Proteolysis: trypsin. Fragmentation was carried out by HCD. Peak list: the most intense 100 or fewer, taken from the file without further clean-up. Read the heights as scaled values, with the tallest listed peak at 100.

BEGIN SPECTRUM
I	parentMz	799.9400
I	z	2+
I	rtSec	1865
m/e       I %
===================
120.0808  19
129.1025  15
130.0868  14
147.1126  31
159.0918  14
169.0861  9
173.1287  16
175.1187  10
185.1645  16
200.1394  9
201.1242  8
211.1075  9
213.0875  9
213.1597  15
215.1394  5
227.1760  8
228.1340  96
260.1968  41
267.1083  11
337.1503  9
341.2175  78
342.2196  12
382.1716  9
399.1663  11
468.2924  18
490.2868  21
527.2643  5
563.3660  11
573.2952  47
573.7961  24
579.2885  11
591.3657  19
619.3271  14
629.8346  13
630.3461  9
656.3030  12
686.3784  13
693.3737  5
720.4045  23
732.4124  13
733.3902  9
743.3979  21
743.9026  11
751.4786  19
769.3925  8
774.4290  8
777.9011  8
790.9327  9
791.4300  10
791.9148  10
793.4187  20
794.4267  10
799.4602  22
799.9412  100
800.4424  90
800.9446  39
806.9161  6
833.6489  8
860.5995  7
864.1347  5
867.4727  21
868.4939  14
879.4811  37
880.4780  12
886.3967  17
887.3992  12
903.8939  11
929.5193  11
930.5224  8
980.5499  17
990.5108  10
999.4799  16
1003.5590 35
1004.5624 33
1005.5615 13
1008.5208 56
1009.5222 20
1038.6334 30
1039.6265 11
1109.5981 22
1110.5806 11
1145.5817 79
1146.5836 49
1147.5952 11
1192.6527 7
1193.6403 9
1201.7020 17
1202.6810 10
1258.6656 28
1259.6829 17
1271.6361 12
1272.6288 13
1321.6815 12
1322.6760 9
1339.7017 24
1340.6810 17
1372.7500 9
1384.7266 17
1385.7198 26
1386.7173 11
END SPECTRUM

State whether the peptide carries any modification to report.
Yes, specifically deamidation on Q9.

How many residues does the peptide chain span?
13 residues in total.

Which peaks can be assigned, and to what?
120.08 immonium F | 129.10 y1-H2O+ | 130.09 y1-NH3+ | 147.11 y1+ | 200.14 a2+ | 211.11 b2-NH3+ | 227.18 int. LL | 228.13 b2+ | 260.20 y2+ | 267.11 int. HE | 341.22 b3+ | 342.22 b3+ 13C | 490.29 y4+ | 527.26 int. LHEF | 563.37 a5+ | 573.30 y9++ | 573.80 y9++ 13C | 591.37 b5+ | 619.33 y5+ | 629.83 y10++ | 686.38 y11++ | 720.40 b6+ | 732.41 y6+ | 743.40 y12++ | 743.90 y12++ 13C | 790.93 precursor-H2O++ | 791.43 precursor-NH3++ | 799.94 precursor++ | 800.44 precursor++ 13C | 800.94 precursor++ 13C2 | 867.47 b7+ | 879.48 y7+ | 880.48 y7+ 13C | 980.55 b8+ | 990.51 y8-H2O+ | 1008.52 y8+ | 1009.52 y8+ 13C | 1109.60 b9+ | 1145.58 y9+ | 1146.58 y9+ 13C | 1147.60 y9+ 13C2 | 1258.67 y10+ | 1321.68 b11-H2O+ | 1322.68 b11-H2O+ 13C

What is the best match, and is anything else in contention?
* LNLLHEFLQ(+0.98)TEIK: 0.99

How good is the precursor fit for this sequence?
By calculation the m/z is 799.9431, which means an error of -3.8 ppm.

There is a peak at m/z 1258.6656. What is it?
Identity of m/z 1258.6656: y10+ - the last 10 residues (LHEFLQTEIK), charge 1+.